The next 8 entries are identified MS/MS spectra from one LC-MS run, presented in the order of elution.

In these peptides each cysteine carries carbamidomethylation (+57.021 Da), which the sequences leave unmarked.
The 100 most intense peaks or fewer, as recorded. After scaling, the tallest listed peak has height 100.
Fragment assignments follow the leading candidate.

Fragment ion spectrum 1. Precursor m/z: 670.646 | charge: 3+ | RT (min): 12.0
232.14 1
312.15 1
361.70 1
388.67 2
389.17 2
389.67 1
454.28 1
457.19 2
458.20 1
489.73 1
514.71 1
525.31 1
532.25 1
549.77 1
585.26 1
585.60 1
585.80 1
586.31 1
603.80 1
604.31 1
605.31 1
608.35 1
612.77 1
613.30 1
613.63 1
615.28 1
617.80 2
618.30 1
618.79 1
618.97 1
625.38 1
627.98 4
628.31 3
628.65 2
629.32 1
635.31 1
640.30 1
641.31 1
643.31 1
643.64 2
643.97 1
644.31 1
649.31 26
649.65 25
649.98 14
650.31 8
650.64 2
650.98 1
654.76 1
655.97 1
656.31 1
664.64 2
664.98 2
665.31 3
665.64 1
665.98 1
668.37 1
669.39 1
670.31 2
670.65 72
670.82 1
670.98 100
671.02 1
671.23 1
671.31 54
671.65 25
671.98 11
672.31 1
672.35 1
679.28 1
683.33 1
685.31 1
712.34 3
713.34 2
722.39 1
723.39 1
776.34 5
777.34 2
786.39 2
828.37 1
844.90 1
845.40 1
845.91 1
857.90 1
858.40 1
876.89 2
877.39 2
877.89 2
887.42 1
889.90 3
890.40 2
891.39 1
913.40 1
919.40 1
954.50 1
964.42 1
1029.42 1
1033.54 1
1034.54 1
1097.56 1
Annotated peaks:
y2 232.14
y6 532.25
y7 679.28
y8 776.34
y8^2 388.67
y9 913.40
y9^2 457.19
y10^2 514.71
y12^2 612.77
y16^2 828.37
y17^2 876.89
b4 454.28
b5 525.31
b6 672.35
b7 786.39
b10 1097.56
b11^2 617.80
b17^2 889.90
y7-CH4SO 615.28
y8-CH4SO 712.34
y10-CH4SO 964.42
b6-CH4SO 608.35
b7-CH4SO 722.39
b10-CH4SO 1033.54
p-CH4SO^3 649.31
p-H2O^3 664.64
p^3 670.65
internal PVD 312.15
b11^2 13C 618.30
p-CH4SO^3 13C 649.65
p-CH4SO^3 13C2 649.98
p-CH4SO^3 13C3 650.31
p-H2O^3 13C 664.98
p-H2O^3 13C2 665.31
p-H2O^3 13C3 665.64
p^3 13C 670.98
p^3 13C2 671.31
p^3 13C3 671.65
y8-CH4SO 13C 713.34
y8 13C 777.34
y17^2 13C 877.39
y17^2 13C2 877.89
b17^2 13C 890.40
Rank 1: TRPVAM[+15.9949]NPVDHPM[+15.9949]GGGEGR (99%)
PTMs: oxidation on M6 and oxidation on M13
Calculated mass: 2008.9207 Da
Intensity explained: 85%

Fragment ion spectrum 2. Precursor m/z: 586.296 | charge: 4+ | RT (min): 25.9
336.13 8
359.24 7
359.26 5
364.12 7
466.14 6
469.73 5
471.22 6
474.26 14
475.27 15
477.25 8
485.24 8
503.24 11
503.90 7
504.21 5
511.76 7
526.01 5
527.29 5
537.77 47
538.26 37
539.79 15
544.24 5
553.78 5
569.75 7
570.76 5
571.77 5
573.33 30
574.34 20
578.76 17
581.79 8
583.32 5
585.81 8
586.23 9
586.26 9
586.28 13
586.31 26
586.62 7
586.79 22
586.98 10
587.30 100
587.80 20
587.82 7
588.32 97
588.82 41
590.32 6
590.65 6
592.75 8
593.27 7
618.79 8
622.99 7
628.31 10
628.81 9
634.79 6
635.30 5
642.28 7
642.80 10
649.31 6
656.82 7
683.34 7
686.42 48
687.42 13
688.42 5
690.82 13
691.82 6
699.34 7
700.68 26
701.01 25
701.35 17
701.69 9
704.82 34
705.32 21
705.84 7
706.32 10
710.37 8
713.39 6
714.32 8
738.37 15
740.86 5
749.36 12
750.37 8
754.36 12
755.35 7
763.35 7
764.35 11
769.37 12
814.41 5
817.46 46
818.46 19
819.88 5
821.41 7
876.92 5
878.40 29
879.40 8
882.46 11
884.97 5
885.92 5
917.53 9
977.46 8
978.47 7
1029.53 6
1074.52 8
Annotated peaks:
y3 359.24
y4 474.26
y5 573.33
y6 686.42
y7 817.46
y9^2 527.29
y15^2 884.97
y15^3 590.32
y18^3 700.68
y19^3 738.37
b13^2 763.35
y12-H2O^2 683.34
b8-H2O^2 471.22
b10-H2O^2 571.77
b12-H2O^2 704.82
b13-H2O^2 754.36
b14-H2O^2 819.88
b15-NH3^2 876.92
p-H2O^4 581.79
y5 13C 574.34
y15^3 13C 590.65
y6 13C 687.42
y18^3 13C 701.01
y18^3 13C2 701.35
y18^3 13C3 701.69
b12-H2O^2 13C 705.32
y7 13C 818.46
Rank 1: ELSEDKKENSEHVMLVDLAR (99%)
PTMs: none
Calculated mass: 2341.1584 Da
Intensity explained: 31%

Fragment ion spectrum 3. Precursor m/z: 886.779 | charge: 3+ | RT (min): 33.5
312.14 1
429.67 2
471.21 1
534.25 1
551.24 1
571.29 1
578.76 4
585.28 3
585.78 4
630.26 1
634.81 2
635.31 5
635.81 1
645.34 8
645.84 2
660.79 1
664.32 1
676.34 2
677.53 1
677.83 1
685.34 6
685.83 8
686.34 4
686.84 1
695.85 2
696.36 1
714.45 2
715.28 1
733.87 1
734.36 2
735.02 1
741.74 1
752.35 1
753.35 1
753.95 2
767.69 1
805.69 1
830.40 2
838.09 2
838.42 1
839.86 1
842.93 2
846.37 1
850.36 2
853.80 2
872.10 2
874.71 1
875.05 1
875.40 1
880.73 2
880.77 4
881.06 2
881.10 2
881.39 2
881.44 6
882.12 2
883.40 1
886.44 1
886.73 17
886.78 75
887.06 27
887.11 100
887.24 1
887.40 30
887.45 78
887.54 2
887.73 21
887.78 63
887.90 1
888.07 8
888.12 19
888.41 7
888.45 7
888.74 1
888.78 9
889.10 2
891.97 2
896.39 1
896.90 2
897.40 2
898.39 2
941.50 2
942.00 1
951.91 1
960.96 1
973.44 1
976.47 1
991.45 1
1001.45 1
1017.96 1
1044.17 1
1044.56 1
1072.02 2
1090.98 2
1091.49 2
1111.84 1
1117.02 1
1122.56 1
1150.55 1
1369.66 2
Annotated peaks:
y8 714.45
y13^2 645.34
y14^2 695.85
y18^2 891.97
y19^2 941.50
b7 630.26
b12^2 585.28
b13^2 634.81
b14 1369.66
b14^2 685.34
b15^2 733.87
b20^2 1001.45
b24^2 1150.55
b14-H2O^2 676.34
p-H2O^3 880.77
p^3 886.78
b12^2 13C 585.78
y13^2 13C 645.84
p-H2O^3 13C 881.10
p-H2O^3 13C2 881.44
p^3 13C 887.11
p^3 13C2 887.45
p^3 13C3 887.78
y19^2 13C 942.00
Rank 1: FSGGSHGFVVGHVTPEAYDGGGIALVK (90%)
PTMs: none
Calculated mass: 2657.3238 Da
Intensity explained: 59%
Source protein: Dihydroxy-acid dehydratase (ilvD, A0AAC9D341)

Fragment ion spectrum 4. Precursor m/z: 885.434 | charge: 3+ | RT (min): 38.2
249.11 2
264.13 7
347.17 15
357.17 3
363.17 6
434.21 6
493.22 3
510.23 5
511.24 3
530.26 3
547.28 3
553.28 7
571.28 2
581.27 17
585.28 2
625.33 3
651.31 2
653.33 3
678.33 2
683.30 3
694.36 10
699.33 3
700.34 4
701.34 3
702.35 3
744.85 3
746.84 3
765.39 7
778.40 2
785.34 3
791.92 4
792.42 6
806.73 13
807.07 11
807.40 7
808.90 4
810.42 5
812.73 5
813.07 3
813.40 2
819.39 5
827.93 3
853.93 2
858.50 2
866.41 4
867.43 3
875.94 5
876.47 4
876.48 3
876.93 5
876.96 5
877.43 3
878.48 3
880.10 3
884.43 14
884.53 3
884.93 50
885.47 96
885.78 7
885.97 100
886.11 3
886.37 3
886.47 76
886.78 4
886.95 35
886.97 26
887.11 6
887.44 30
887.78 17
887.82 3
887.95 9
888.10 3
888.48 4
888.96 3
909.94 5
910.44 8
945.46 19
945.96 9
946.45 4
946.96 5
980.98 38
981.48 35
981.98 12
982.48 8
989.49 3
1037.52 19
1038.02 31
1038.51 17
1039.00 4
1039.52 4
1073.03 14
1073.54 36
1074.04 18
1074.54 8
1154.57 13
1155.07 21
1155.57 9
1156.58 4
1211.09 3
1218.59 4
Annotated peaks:
y7 819.39
y9 989.49
y15^2 808.90
y16^2 866.41
y17^2 909.94
y18^2 945.46
y19^2 980.98
y20^2 1037.52
y21^2 1073.03
y22^2 1154.57
y23^2 1218.59
y23^3 812.73
b3 347.17
b4 510.23
b5 581.27
b6 694.36
b7 765.39
y6-H2O 700.34
b4-NH3 493.22
internal DAGL 357.17
internal AQY 363.17
y6-H2O 13C 701.34
y23^3 13C 813.07
y23^3 13C2 813.40
y17^2 13C 910.44
y18^2 13C 945.96
y18^2 13C2 946.45
y18^2 13C3 946.96
y19^2 13C 981.48
y19^2 13C2 981.98
y19^2 13C3 982.48
y20^2 13C 1038.02
y20^2 13C2 1038.51
y22^2 13C 1155.07
y22^2 13C2 1155.57
Rank 1: FAQYAIAASDEAIKDAGLTNDNIDK (90%)
PTMs: none
Calculated mass: 2653.2871 Da
Intensity explained: 34%

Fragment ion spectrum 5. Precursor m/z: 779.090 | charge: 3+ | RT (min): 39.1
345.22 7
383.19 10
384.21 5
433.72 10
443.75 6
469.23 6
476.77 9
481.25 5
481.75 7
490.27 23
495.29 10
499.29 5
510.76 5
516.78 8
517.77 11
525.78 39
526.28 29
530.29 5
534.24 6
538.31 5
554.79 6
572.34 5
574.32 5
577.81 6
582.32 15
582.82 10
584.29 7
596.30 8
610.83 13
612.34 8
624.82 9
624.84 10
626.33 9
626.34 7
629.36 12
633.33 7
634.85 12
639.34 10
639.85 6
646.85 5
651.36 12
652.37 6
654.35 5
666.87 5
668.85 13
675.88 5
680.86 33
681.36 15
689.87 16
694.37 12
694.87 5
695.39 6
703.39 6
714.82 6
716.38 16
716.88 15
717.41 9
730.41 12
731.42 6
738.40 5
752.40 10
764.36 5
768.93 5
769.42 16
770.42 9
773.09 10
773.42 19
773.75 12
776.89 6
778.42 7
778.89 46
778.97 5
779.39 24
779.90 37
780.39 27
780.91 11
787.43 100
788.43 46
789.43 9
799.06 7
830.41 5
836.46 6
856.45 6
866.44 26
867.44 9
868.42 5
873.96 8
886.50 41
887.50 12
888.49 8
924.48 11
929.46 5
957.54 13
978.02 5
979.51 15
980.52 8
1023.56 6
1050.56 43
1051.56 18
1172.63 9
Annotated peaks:
y5 572.34
y6 629.36
y7 730.41
y8 787.43
y9 886.50
y9^2 443.75
y10 957.54
y13 1172.63
b8 866.44
b8^2 433.72
b9 979.51
b9^2 490.27
b10 1050.56
b10^2 525.78
b11^2 582.32
b12^2 610.83
b13^2 639.34
b14^2 689.87
y6-NH3 612.34
y8-H2O 769.42
y13-H2O^2 577.81
y14-NH3^2 634.85
b4-NH3 383.19
b6-NH3 633.33
b9-H2O^2 481.25
b9-NH3^2 481.75
b10-H2O^2 516.78
b14-H2O^2 680.86
b15-H2O^2 716.38
b19-NH3^2 873.96
p-H2O^3 773.09
p-NH3^3 773.42
b10^2 13C 526.28
b13^2 13C 639.85
b14-H2O^2 13C 681.36
b15-H2O^2 13C 716.88
y7 13C 731.42
y8-H2O 13C 770.42
p-NH3^3 13C 773.75
y8 13C 788.43
y8 13C2 789.43
b8 13C 867.44
b9 13C 980.52
b10 13C 1051.56
Rank 1: NTLAHLSEIALGGTAVGTGLNTPK (99%)
PTMs: none
Calculated mass: 2334.2543 Da
Intensity explained: 60%
Source protein: Fumarate hydratase class II (fumC, A0A444W4V6)

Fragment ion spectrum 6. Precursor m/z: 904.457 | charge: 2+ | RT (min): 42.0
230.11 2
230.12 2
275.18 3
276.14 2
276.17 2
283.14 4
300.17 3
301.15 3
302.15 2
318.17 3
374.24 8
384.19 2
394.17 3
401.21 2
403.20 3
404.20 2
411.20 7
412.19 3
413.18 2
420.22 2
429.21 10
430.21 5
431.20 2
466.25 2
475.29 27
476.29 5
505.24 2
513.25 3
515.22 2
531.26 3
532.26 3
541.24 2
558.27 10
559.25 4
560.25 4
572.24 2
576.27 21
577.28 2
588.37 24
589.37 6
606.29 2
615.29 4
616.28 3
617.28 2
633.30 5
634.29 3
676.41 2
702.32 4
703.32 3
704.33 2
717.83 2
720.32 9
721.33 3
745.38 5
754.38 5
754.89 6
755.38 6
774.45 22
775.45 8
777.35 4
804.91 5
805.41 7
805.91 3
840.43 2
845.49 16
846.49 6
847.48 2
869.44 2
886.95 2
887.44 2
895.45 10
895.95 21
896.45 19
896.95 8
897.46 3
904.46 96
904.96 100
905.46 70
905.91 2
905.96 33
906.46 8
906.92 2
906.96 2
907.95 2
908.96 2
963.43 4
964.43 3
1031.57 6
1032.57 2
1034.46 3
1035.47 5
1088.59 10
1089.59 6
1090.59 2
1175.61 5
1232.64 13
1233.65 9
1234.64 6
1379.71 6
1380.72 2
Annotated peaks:
y3 374.24
y4 475.29
y5 588.37
y6 774.45
y7 845.49
y8 1031.57
y9 1088.59
y10 1175.61
y11 1232.64
y12 1379.71
y13^2 754.38
y14^2 804.91
y15^2 840.43
b4 301.15
b5 429.21
b6 576.27
b7 633.30
b8 720.32
b9 777.35
b10 963.43
b11 1034.46
y13-H2O^2 745.38
b4-H2O 283.14
b5-H2O 411.20
b6-H2O 558.27
b6-NH3 559.25
b7-H2O 615.29
b7-NH3 616.28
b8-H2O 702.32
a5 401.21
p-H2O^2 895.45
p-NH3^2 895.95
p^2 904.46
internal TQ 230.11
internal WL 300.17
b5 13C 430.21
y4 13C 476.29
b6 13C 577.28
y5 13C 589.37
b7-NH3 13C 617.28
y13^2 13C 754.89
y13^2 13C2 755.38
y6 13C 775.45
y14^2 13C 805.41
y14^2 13C2 805.91
y7 13C 846.49
p-NH3^2 13C 896.45
p-NH3^2 13C2 896.95
p-NH3^2 13C3 897.46
p^2 13C 904.96
p^2 13C2 905.46
p^2 13C3 905.96
b10 13C 964.43
y8 13C 1032.57
y9 13C 1089.59
y9 13C2 1090.59
y11 13C 1233.65
y11 13C2 1234.64
y12 13C 1380.72
Rank 1: AGATQFGSGWAWLTVQK (99%)
PTMs: none
Calculated mass: 1806.9053 Da
Intensity explained: 87%

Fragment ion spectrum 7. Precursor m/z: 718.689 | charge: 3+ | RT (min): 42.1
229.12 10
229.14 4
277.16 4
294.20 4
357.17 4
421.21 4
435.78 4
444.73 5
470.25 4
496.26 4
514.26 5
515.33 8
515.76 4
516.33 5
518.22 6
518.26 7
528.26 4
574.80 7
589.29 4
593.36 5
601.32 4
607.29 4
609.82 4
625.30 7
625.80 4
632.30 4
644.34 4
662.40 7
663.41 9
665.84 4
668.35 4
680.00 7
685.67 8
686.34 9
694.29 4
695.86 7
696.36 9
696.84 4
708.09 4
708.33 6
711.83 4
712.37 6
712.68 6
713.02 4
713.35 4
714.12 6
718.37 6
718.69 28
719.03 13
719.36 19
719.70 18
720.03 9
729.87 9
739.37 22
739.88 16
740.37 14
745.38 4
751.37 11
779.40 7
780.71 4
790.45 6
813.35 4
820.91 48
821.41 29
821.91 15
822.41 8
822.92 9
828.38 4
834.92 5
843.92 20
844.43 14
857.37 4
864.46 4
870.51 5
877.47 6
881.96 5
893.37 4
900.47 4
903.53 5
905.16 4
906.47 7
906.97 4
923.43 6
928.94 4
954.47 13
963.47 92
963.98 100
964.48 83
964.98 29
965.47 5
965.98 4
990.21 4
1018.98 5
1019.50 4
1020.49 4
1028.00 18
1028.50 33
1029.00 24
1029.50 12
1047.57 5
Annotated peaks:
y4 496.26
y7 751.37
y9^2 518.26
y10^2 574.80
y12^2 695.86
y13^2 739.37
y14^2 820.91
y17^2 963.47
y18^2 1028.00
y18^3 685.67
b2 229.12
b5 514.26
y17-H2O^2 954.47
y18-H2O^2 1018.98
y18-NH3^2 1019.50
p-H2O^3 712.68
p^3 718.69
internal GIYS 421.21
y12^2 13C 696.36
p-H2O^3 13C 713.02
p^3 13C 719.03
p^3 13C2 719.36
p^3 13C3 719.70
y13^2 13C 739.88
y13^2 13C2 740.37
y14^2 13C 821.41
y14^2 13C2 821.91
y14^2 13C3 822.41
y17^2 13C 963.98
y17^2 13C2 964.48
y17^2 13C3 964.98
y18^2 13C 1028.50
Rank 1: VEDGIYSLELFHGPTMAFK (99%)
PTMs: none
Calculated mass: 2153.0503 Da
Intensity explained: 63%
Source protein: Threonine synthase (thrC, A0AAC9GHL5)

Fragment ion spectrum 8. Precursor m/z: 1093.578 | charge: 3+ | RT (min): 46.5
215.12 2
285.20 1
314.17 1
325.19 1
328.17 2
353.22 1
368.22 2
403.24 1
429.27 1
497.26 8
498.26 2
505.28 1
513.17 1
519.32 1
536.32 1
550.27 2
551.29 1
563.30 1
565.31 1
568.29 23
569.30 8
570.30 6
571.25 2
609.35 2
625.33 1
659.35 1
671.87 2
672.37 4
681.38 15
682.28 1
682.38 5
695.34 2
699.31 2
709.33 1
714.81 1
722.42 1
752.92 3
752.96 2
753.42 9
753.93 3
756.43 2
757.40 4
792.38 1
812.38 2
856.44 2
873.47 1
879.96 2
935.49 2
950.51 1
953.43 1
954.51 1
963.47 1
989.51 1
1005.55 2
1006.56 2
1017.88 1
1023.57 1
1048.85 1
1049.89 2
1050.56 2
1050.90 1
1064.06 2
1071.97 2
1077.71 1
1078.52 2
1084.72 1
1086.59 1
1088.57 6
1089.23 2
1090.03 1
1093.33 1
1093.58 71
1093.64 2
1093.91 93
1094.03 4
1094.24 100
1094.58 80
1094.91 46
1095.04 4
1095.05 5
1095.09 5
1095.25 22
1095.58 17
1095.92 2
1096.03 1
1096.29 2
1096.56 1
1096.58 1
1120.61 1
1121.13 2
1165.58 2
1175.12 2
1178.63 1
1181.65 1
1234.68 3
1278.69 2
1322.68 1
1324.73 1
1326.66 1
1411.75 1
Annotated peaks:
y12^2 671.87
y17^2 935.49
y21^2 1120.61
y26^2 1411.75
y29^3 1049.89
b3 328.17
b5 571.25
b6 699.31
b7 812.38
y6-H2O 672.37
y12-H2O 1324.73
b6-NH3 682.28
b11-H2O 1165.58
p^3 1093.58
p^3 13C 1093.91
p^3 13C2 1094.24
p^3 13C3 1094.58
Rank 1: MPVENQIINSGLILALDDIRDPGNLGTIMR (90%)
PTMs: none
Calculated mass: 3277.7163 Da
Intensity explained: 56%

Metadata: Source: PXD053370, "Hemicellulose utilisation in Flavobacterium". The origin of the sample is Flavobacterium sp. F52. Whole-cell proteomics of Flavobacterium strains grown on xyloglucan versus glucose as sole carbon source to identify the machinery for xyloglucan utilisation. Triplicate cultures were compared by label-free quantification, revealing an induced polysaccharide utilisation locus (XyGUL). Sample conditions: strain: DSM2064 (UW101); material: whole cells; medium: minimal A medium with xyloglucan. For digestion, trypsin was used. MS used: Orbitrap Fusion.